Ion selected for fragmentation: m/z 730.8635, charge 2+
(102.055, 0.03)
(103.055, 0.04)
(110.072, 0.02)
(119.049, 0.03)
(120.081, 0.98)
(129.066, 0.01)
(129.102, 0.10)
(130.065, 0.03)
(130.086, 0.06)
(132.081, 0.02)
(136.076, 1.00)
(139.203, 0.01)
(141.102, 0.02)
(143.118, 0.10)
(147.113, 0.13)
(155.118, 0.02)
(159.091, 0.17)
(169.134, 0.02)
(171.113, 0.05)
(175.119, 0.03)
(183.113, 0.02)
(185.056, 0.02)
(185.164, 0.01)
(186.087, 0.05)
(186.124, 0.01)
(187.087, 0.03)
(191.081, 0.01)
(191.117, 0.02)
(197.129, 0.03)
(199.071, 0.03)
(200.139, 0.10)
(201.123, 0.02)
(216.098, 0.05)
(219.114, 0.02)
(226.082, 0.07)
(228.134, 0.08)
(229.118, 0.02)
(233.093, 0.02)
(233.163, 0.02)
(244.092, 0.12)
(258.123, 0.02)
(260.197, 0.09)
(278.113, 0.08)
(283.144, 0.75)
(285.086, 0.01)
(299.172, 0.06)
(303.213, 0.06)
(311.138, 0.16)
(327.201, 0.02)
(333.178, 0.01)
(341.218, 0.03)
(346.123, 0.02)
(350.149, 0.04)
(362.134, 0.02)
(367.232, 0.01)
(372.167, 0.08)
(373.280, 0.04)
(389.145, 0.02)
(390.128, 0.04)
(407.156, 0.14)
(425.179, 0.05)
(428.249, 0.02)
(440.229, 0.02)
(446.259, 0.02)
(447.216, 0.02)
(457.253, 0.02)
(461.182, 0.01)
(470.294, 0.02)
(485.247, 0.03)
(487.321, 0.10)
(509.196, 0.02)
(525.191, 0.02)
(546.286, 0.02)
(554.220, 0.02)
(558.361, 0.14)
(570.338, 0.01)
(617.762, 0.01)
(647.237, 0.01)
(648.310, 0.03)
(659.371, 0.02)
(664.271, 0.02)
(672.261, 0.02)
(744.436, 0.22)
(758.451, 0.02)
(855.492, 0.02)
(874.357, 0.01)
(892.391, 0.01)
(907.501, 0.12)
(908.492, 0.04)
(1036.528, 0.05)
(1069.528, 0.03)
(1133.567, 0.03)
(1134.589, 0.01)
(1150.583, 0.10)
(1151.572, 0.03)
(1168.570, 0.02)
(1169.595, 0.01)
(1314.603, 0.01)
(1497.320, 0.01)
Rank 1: FYNEYWANLLK
Match confidence: almost certain
Molecular formula: C72H97N15O18
Monoisotopic mass: 1459.7136 Da
Cleavages seen: 9 of 10
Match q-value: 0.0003
Protein match: Mannosyltransferase complex subunit (DASC09_017450, A0AAV5QHK2)
Fragment annotation:
y1 147.113
y2 260.197
y3 373.280
y4 487.321
y5 558.361
y6 744.436
y7 907.501
y8 1036.528
y9 1150.583
b2 311.138
b3 425.179
b4 554.220
b10 1314.603
y1-H2O 129.102
y1-NH3 130.086
y4-NH3 470.294
y9-NH3 1133.567
a2 283.144
AN internal 186.087
NL-CO internal 200.139
NE-CO internal 216.098
NE-H2O internal 226.082
NL internal 228.134
NE internal 244.092
WA internal 258.123
YN internal 278.113
ANL internal 299.172
NLL internal 341.218
YW internal 350.149
WAN internal 372.167
YNE-H2O internal 389.145
YNE internal 407.156
WANL internal 485.247
imm. E 102.055
imm. F 120.081
imm. Y 136.076
imm. W 159.091

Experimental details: For digestion, trypsin was used. MS/MS acquired on Q Exactive. Multiply charged fragments may be listed at their singly charged m/z, since the data were charge-deconvoluted.